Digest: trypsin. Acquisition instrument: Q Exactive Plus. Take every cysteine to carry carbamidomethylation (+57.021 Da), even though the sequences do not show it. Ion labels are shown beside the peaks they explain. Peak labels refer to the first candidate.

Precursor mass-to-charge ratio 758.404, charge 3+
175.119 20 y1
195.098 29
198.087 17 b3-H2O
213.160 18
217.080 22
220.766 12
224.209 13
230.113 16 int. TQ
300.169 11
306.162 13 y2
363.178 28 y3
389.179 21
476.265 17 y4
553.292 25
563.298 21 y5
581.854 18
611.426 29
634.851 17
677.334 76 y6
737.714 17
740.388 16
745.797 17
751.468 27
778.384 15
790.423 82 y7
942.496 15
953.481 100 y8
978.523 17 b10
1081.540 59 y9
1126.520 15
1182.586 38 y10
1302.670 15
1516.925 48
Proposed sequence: GSAPLINDPLLTQYINSLGMR (confident)
PTMs: none; Chemical formula: C100H165N27O31S; Calculated monoisotopic mass: 2272.1886 Da; Matched intensity: 56%; Bonds covered: 11 of 20; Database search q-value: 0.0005; Precursor neutral mass: 2272.190 Da; Order not shown by the fragments: G1-L10